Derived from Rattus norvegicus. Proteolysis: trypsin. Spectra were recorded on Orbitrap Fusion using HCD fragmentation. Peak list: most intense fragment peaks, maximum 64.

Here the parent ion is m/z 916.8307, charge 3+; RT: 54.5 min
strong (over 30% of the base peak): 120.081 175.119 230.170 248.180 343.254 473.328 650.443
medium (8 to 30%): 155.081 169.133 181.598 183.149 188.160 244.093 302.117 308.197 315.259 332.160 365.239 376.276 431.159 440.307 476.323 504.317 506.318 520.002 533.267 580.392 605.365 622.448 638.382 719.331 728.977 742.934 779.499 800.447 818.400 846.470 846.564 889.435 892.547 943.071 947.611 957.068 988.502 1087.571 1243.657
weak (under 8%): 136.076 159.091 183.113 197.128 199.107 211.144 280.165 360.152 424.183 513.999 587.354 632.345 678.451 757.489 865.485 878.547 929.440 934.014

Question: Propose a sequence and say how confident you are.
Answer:
- (tmt)-LPPLPVTPGM(ox)EGAGVVVAVGEGVSDR | firm

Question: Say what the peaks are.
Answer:
mz,ion
175.119,y1
230.170,tag ion
244.093,int(GEG)
302.117,int(PGM(ox))
308.197,int(PPL)
315.259,a1
343.254,b1
360.152,y3-NH3
431.159,int(PGM(ox)E)
440.307,b2
504.317,int(PPLPV)
533.267,y5
605.365,int(PPLPVT)
622.448,a4
650.443,b4
719.331,y7
818.400,y8
846.564,b6
889.435,y9
947.611,b7
988.502,y10
1087.571,y11
1243.657,y13